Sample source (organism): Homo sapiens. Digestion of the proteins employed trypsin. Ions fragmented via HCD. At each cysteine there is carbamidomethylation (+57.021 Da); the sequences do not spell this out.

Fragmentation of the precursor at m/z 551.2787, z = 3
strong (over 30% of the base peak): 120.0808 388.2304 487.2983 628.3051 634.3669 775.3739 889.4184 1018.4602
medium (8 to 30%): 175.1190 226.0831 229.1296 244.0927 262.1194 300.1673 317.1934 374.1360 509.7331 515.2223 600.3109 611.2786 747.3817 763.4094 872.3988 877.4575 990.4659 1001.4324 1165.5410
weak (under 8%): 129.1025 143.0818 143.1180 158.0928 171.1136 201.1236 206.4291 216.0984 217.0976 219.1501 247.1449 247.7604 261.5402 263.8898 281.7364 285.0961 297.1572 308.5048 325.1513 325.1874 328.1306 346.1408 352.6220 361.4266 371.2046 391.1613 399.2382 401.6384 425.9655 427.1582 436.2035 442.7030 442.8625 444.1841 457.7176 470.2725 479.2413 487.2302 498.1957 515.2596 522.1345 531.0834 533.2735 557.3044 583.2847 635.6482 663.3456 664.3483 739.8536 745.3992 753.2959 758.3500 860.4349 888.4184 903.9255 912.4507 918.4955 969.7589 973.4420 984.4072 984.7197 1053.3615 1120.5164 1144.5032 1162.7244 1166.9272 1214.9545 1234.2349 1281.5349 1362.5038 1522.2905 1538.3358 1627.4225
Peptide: [+43.0058]-DREALFNEFVAAAR
Match probability: 99%
Formula: C72H110N22O23 | Matched intensity: 77% | Backbone bonds with an ion: 10 of 13 | Organism: Homo sapiens | Order not shown by the fragments: D1-E3
Assigned peaks:
388.2304  y4
120.0808  imm. F
487.2983  y5
628.3051  b5
634.3669  y6
1018.4602  b8
775.3739  b6
889.4184  b7
515.2223  b4
175.1190  y1
611.2786  b5-NH3
1001.4324  b8-NH3
317.1934  y3
600.3109  a5
763.4094  y7
990.4659  a8
229.1296  y2-NH3
509.7331  b8²⁺
244.0927  int. NE
747.3817  a6
877.4575  y8
226.0831  int. NE-H2O
262.1194  int. FN
300.1673  y3-NH3
498.1957  b4-NH3
427.1582  b3-NH3
158.0928  y1-NH3
371.2046  y4-NH3
219.1501  int. FV-CO
470.2725  y5-NH3
444.1841  b3
171.1136  int. VA
860.4349  y8-NH3
758.3500  b6-NH3
745.3992  y7-H2O
247.1449  int. FV
216.0984  int. NE-CO
143.1180  int. VA-CO
436.2035  b7-H2O²⁺
143.0818  int. AA
391.1613  int. FNE